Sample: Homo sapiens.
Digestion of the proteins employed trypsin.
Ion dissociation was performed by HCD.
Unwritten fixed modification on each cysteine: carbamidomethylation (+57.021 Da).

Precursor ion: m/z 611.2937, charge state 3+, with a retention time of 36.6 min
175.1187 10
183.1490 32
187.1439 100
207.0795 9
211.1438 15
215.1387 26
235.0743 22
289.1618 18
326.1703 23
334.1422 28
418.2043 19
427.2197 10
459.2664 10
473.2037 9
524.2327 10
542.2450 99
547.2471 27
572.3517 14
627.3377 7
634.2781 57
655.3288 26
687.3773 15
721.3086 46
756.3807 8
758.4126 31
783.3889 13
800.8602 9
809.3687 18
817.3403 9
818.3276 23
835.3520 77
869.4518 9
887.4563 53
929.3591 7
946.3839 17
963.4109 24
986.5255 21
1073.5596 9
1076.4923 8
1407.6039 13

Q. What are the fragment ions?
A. y1 175.1187, y2 289.1618, y3 418.2043, y4 547.2471, y5 634.2781, y6 721.3086, y7 835.3520, y8 963.4109, y9 1076.4923, y12 1407.6039, y14++ 809.3687, b2 215.1387, b7 756.3807, b8 869.4518, y7-H2O 817.3403, y7-NH3 818.3276, y8-NH3 946.3839, y8-H2O++ 473.2037, y14-NH3++ 800.8602, a2 187.1439, LP-CO internal 183.1490, LP internal 211.1438, PID internal 326.1703, PIDT internal 427.2197, PIDTD internal 542.2450, PIDTDI internal 655.3288

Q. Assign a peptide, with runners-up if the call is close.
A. TLPIDTDIQNSSEENR [secure, 99%]